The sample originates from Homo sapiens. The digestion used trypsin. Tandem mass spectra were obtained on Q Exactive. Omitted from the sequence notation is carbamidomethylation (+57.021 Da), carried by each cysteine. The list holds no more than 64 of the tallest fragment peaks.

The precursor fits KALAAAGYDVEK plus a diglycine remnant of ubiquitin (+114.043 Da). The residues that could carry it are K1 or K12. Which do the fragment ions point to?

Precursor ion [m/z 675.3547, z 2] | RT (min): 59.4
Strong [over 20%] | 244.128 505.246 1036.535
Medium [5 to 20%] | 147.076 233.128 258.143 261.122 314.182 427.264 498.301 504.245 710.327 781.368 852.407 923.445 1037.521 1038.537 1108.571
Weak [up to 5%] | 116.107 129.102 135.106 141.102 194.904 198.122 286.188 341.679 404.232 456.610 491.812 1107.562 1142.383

Modified at K1: K[GG]ALAAAGYDVEK. Evidence: b3 at 427.264, y9 at 923.445 and y10 at 1036.535. Fits K1. Does not fit K12.

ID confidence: 99%
Peaks accounted for: y6 (710.327), y7 (781.368), y8 (852.407), y9 (923.445), y10 (1036.535), y11 (1107.562), b2 (314.182), b3 (427.264), b4 (498.301), y1-H2O (129.102), y2-H2O (258.143), a2 (286.188), y11 iso1 (1108.571)